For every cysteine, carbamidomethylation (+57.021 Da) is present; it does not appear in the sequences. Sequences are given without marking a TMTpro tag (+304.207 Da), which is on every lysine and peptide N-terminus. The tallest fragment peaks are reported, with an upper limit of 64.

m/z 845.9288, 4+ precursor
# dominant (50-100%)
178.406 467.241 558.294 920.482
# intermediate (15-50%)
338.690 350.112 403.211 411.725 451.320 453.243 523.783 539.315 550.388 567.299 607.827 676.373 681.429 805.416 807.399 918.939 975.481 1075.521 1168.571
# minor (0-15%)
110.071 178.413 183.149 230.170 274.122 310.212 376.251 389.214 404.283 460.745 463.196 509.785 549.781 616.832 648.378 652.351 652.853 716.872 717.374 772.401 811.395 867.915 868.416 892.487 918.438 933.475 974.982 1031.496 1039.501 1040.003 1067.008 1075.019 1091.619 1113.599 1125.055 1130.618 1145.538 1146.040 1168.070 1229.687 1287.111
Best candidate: AYHEQLSVAEITNACFEPANQMVK with a sodium ion in place of a proton (+21.982 Da); the site is not settled
Match probability: 90%
Observed mass: 3379.686 Da
Peak annotations: 110.071 imm. H, 338.690 b3^2+, 376.251 b1, 403.211 b4^2+, 451.320 y1, 467.241 b5^2+, 523.783 b6^2+, 539.315 b2, 550.388 y2, 558.294 b7-H2O^2+, 567.299 b7^2+, 607.827 b8-H2O^2+, 616.832 b8^2+, 648.378 a3, 652.351 b9^2+, 652.853 b9^2+ M+1, 676.373 b3, 681.429 y3, 716.872 b10^2+, 717.374 b10^2+ M+1, 805.416 b4, 867.915 y12^2+, 868.416 y12^2+ M+1, 918.438 y13^2+, 918.939 y13^2+ M+1, 933.475 b5, 974.982 y14^2+, 1039.501 y15^2+, 1040.003 y15^2+ M+1, 1075.019 y16^2+, 1091.619 y7, 1145.538 b17^2+, 1146.040 b17^2+ M+1, 1168.070 y18^2+

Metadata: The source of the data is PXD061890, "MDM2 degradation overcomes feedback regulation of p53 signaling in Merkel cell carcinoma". The sample comes from Homo sapiens. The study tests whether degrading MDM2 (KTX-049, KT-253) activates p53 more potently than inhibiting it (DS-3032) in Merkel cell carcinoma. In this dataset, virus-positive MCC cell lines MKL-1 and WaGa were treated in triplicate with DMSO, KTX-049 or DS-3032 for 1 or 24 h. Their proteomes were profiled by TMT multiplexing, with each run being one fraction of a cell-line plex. The protease used was trypsin. Which instrument and fragmentation? Orbitrap Fusion Lumos and HCD.